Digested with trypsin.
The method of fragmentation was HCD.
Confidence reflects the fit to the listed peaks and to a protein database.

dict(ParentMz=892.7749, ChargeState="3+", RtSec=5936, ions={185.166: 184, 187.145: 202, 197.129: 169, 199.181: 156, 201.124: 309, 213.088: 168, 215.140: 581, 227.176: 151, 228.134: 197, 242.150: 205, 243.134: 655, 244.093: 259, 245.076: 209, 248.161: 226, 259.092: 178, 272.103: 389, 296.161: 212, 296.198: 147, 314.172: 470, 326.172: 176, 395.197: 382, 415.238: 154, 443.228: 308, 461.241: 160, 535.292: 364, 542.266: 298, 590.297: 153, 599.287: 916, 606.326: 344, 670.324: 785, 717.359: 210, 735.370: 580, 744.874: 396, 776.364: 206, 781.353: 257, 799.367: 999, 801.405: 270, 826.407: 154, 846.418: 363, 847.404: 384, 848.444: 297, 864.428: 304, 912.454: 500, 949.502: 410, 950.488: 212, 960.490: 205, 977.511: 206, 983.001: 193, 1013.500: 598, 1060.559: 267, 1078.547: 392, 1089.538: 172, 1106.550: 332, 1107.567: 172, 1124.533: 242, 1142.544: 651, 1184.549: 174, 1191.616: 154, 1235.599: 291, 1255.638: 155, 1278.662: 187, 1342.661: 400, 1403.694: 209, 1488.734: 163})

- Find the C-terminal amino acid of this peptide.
  K = lysine.

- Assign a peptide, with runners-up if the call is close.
  ELAFFANALEEVSIETIEAGFM[+15.9949]TK, probability 0.99

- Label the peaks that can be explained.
  248.161 -> y2 +TK; 395.197 -> y3 +M[+15.9949]; 542.266 -> y4 +F; 599.287 -> y5 +G; 670.324 -> y6 +A; 799.367 -> y7 +E; 912.454 -> y8 +I; 1013.500 -> y9 +T; 1142.544 -> y10 +E; 1255.638 -> y11 +I; 1342.661 -> y12 +S; 243.134 -> b2 +EL; 314.172 -> b3 +A; 461.241 -> b4 +F; 864.428 -> b8; 977.511 -> b9 +L; 1106.550 -> b10 +E; 1235.599 -> b11 +E; 535.292 -> y5-CH4SO; 606.326 -> y6-CH4SO; 735.370 -> y7-CH4SO; 781.353 -> y7-H2O; 949.502 -> y9-CH4SO; 1078.547 -> y10-CH4SO; 1124.533 -> y10-H2O; 1278.662 -> y12-CH4SO; 296.161 -> b3-H2O; 443.228 -> b4-H2O; 590.297 -> b5-H2O; 776.364 -> b7-NH3; 846.418 -> b8-H2O; 847.404 -> b8-NH3; 960.490 -> b9-NH3; 1089.538 -> b10-NH3; 1403.694 -> b13-H2O; 215.140 -> a2; 201.124 -> internal-SI; 259.092 -> internal-EE

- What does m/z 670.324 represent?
  The peak at m/z 670.324 is y6: the last 6 residues (AGFMTK), charge 1+.

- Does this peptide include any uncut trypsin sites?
  It has none.

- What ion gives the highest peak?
  Peak at m/z 799.367, assigned y7: the last 7 residues (EAGFMTK), charge 1+.